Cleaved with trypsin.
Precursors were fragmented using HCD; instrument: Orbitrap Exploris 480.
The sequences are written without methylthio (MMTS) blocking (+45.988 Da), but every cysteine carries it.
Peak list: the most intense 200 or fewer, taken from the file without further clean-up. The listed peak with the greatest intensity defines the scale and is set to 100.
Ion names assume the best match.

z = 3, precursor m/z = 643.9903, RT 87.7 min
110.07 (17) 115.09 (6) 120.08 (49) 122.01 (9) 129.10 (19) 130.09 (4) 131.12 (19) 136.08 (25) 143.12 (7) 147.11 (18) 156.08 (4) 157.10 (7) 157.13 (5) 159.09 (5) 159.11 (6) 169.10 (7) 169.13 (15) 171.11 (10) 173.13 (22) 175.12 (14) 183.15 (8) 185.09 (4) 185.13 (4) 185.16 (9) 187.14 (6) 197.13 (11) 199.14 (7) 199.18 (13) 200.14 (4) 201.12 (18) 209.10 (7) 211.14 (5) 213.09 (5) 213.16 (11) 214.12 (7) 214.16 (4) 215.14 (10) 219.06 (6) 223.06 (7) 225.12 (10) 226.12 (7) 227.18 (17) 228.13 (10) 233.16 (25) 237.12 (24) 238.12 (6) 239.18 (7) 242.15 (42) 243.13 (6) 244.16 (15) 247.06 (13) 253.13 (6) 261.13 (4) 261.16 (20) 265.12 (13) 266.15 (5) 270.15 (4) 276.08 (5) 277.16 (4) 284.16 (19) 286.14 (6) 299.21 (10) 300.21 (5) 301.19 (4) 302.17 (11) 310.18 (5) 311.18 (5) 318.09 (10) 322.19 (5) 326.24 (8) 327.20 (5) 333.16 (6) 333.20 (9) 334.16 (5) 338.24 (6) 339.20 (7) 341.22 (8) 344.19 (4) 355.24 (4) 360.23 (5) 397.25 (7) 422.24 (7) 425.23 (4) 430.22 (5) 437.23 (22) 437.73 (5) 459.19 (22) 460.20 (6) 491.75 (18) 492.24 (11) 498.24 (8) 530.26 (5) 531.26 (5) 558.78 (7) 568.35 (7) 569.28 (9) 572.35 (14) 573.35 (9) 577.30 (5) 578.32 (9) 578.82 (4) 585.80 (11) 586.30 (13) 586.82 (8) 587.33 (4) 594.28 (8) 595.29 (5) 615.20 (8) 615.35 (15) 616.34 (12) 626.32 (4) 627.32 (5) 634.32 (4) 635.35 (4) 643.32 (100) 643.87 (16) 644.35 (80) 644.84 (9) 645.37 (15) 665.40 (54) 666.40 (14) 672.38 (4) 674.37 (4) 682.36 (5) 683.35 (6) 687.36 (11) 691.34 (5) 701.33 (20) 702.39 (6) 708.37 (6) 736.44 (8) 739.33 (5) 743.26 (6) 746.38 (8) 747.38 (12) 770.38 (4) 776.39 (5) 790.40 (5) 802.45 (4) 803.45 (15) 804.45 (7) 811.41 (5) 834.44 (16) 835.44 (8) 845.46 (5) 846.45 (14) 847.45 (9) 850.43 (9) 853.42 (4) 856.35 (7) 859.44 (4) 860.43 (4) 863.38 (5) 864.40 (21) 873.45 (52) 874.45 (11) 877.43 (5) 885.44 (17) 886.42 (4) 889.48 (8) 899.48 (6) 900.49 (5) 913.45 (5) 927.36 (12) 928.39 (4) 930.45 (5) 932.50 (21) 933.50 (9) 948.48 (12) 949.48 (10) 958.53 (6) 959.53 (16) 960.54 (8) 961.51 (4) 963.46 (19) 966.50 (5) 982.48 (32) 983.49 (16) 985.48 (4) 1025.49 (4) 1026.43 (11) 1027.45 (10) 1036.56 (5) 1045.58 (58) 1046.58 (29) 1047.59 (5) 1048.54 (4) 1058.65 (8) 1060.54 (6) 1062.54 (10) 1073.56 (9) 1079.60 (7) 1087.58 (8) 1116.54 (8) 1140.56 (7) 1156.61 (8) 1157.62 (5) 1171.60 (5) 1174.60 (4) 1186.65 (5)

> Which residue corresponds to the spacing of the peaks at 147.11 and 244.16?
Gap: 97.05 | Match: proline (P) | Residue mass: 97.05

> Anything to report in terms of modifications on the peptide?
No modifications to list.

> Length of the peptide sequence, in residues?
Peptide length = 18 residues.

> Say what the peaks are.
147.11,y1 +K
244.16,y2 +P
568.35,y5 +PVQ
665.40,y6 +P
333.20,y6 2+
736.44,y7 +A
885.44,y8 +C
982.48,y9 +P
491.75,y9 2+
1140.56,y11 +SA
265.12,b2 +TY
594.28,b5 +ITD
790.40,b7 +PV
877.43,b8 +S
129.10,y1-H2O
130.09,y1-NH3
930.45,b9-H2O
237.12,a2
136.08,immonium Y
492.24,y9 2+ iso1
666.40,y6 iso1
983.49,y9 iso1

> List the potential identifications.
TYITDPVSAPCAPPVQPK
Conf.: almost certain, 99%

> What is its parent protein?
Lipoma-preferred partner homolog (Lpp, Q5XI07), residues 351 to 368.